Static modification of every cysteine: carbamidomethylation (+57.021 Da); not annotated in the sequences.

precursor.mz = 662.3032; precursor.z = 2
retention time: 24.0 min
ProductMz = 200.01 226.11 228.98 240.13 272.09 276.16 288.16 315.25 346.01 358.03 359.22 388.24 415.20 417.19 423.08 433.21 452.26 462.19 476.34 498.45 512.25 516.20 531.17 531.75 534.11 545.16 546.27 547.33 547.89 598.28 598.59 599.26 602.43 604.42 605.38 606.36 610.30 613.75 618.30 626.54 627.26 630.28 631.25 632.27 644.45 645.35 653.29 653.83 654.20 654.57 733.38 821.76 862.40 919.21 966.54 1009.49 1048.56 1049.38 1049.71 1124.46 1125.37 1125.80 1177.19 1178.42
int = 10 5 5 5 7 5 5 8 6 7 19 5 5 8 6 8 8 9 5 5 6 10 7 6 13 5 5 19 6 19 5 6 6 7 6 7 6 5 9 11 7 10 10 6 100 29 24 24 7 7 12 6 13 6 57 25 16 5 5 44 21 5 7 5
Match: AKDFEEQAEEK, almost certain
Modifications: none
Monoisotopic mass: 1322.5990 Da
Bond coverage: 7 of 10
Source protein: Cation/H+ exchanger domain-containing protein (AB1Y20_022415, A0AB34JJI6)
Taxon: Prymnesium parvum
Neutral mass: 1322.592 Da
Residues the ladder does not order: A1-K2, A8-E9, E10-K11
Assignments: 200.01 [b2] | 276.16 [y2] | 315.25 [b3] | 388.24 [y3-NH3] | 462.19 [b4] | 476.34 [y4] | 604.42 [y5] | 653.29 [precursor-H2O^2] | 733.38 [y6] | 862.40 [y7] | 1009.49 [y8] | 1048.56 [b9] | 1049.38 [b9 iso1] | 1124.46 [y9] | 1125.37 [y9 iso1]

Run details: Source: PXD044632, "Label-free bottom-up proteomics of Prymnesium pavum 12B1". The sample was sourced from Prymnesium parvum. Bottom-up label-free proteomics of the haptophyte alga Prymnesium parvum strain 12B1, aimed at finding tryptic peptides that confirm expression of the putative giant PKZILLA polyketide synthase proteins. One cell pellet was digested and injected three times as technical replicates. Sample conditions: strain: 12B1; material: lyophilized cell pellet; extract: tryptic peptides (urea/SDS lysate). Enzyme: trypsin. How were the spectra acquired? On Orbitrap Fusion, using CID. MS2 resolution: low (0.5 m/z tolerance).